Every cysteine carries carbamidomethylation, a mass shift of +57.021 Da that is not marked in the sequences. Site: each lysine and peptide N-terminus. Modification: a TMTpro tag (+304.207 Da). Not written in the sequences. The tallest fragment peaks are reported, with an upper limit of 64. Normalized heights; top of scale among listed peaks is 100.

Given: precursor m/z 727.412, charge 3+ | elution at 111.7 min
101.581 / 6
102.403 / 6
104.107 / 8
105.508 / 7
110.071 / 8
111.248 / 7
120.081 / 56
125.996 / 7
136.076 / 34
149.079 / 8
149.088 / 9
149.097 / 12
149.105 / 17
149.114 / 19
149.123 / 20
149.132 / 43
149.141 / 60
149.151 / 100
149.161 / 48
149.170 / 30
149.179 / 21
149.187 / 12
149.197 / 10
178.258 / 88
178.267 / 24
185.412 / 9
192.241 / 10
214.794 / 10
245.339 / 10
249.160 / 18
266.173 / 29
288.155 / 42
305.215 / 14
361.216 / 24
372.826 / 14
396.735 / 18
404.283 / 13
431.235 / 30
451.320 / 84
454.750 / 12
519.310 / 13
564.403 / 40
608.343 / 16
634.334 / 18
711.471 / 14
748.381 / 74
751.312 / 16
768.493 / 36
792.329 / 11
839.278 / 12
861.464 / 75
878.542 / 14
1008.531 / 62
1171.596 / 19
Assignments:
y1 +K: 451.320
y2 +L: 564.403
y3 +F: 711.471
y4 +G: 768.493
b2 +DV: 519.310
b3 +D: 634.334
b4 +N: 748.381
b5 +L: 861.464
b6 +F: 1008.531
b7 +Y: 1171.596
immonium F: 120.081
immonium Y: 136.076
intact tag: 305.215
Putative peptide: DVDNLFYLQGFLK
How sure: 98%
Modified residues: only the fixed ones
Chemical formula: C91[13C]14H160N18[15N]4O27
Theoretical neutral mass: 2179.2174 Da
Matched intensity: 38%
Backbone bonds with an ion: 10 of 12
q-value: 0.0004
Protein match: DENN domain-containing protein 4B (Dennd4b, Q3U1Y4)
Residues: 598-610
Neutral mass: 2179.214 Da
Stretches of unproven order: D1-V2, L8-Q9

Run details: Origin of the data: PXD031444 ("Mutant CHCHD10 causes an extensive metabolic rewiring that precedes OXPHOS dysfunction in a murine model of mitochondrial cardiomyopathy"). In terms of species, the sample is from Mus musculus. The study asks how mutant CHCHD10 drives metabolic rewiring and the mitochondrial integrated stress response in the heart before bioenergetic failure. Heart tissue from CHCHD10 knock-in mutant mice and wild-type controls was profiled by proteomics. Sample details: material: heart. The peptides result from digestion with trypsin. Acquired on Orbitrap Fusion Lumos with HCD.